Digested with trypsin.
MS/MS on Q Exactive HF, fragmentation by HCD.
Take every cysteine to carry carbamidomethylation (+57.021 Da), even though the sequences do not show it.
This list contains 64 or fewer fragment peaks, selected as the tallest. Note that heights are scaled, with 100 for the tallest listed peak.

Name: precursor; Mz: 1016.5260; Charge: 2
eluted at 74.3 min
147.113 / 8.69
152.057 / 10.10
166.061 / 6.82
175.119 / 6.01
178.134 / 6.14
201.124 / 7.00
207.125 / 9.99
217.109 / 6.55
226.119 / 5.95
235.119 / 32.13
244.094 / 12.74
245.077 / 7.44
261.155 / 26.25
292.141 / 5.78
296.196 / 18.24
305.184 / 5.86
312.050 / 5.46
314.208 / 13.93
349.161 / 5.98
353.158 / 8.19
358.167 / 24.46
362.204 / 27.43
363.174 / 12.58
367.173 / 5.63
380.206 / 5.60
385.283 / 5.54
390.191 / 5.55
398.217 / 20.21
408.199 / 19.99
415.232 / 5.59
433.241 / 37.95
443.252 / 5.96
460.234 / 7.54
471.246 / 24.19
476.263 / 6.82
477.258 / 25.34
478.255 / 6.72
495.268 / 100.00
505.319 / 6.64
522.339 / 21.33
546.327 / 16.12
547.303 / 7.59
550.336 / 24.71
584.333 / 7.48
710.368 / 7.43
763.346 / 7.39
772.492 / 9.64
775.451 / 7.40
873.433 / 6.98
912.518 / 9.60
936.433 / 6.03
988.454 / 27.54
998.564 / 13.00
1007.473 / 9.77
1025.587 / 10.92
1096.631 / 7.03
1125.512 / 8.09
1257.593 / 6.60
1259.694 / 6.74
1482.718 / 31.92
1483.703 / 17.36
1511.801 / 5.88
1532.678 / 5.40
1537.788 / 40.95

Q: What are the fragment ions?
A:
147.113 y1 +K
261.155 y3 +GG
398.217 y4 +H
495.268 y5 +P
936.433 y8 +YYD
1007.473 y9 +A
1257.593 y11 +HI
1482.718 y13 +PQ
201.124 b2 +LS
314.208 b3 +L
550.336 b5 +VH
775.451 b7 +PQ
912.518 b8 +H
1025.587 b9 +I
1096.631 b10 +A
1259.694 b11 +Y
1537.788 b13 +YD
380.206 y4-H2O
296.196 b3-H2O
522.339 a5
207.125 int. HP-CO
226.119 int. PQ
235.119 int. HP
292.141 int. PHG
349.161 int. PHGG
476.263 int. PQHI
547.303 int. PQHIA
710.368 int. PQHIAY

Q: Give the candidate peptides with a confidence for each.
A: LSLVHPQHIAYYDPHGGK
Assignment confidence: confident

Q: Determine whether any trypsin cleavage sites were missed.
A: The peptide contains none.

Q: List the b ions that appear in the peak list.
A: b2, b3, b5, b7, b8, b9, b10, b11 and b13.

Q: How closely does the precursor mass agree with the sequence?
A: +2.4 ppm, based on a calculated m/z of 1016.5236.

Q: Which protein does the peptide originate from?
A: Glutamine synthetase (gln-3, Q9U307, Caenorhabditis elegans), residues 282 to 299.